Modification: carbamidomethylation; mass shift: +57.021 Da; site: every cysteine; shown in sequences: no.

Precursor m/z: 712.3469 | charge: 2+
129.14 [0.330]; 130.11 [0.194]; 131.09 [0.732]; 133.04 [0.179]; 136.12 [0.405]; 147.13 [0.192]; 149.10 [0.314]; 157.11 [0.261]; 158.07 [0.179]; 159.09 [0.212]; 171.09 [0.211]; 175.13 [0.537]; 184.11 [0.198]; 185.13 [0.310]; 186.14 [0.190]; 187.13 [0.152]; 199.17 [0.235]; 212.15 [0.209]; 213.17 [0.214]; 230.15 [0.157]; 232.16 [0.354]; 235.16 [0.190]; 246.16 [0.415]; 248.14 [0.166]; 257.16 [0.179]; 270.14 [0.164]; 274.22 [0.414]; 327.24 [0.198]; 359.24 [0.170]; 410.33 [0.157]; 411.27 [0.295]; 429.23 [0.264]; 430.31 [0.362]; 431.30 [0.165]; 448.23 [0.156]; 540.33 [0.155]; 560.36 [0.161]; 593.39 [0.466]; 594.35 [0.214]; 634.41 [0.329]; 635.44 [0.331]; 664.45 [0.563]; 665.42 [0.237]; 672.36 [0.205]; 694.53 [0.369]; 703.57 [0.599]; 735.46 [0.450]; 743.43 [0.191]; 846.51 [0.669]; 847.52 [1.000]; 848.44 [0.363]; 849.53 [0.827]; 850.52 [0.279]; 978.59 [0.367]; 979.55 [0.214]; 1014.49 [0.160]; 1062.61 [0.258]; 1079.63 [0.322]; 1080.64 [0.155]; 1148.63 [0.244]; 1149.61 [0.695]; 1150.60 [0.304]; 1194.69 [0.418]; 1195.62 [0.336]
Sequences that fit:
* QTDTENAAYALAR [99%]
Calculated monoisotopic mass: 1422.6739 Da | Precursor mass error: +3.7 ppm | Backbone bonds with an ion: 11 of 12 | From protein: Probable eukaryotic initiation factor 4A (Tb11.01.0610, Q384E1) | Position in protein: 377-389 | Organism: Trypanosoma brucei | Measured neutral mass: 1422.679 Da | Order not shown by the fragments: Q1-T2
Fragment assignments: 849.53 -> y8 | 703.57 -> precursor-H2O++ | 664.45 -> y6 | 175.13 -> y1 | 593.39 -> y5 | 735.46 -> y7 | 1194.69 -> y11 | 246.16 -> y2 | 136.12 -> immonium Y | 978.59 -> y9 | 430.31 -> y4 | 1195.62 -> y11 iso1 | 1079.63 -> y10 | 850.52 -> y8 iso1 | 429.23 -> b4-NH3 | 157.11 -> y1-H2O | 1062.61 -> y10-NH3 | 665.42 -> y6 iso1 | 213.17 -> b2-NH3 | 594.35 -> y5 iso1 | 979.55 -> y9 iso1 | 212.15 -> b2-H2O | 672.36 -> b6-NH3 | 327.24 -> b3-H2O | 743.43 -> b7-NH3 | 359.24 -> y3 | 230.15 -> b2 | 540.33 -> y10++ | 1080.64 -> y10 iso1

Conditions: Material from Trypanosoma brucei was analysed. Sample details: strain: procyclic form 29-13; material: mitochondrial extract; extract: streptavidin pulldown of biotinylated proteins; genotype: RESC8-TurboID, RESC14 RNAi. Digestion of the proteins employed trypsin. Spectra from Orbitrap Fusion Lumos, fragmentation method HCD. Fragment masses are of low resolution, good to about 0.5 m/z.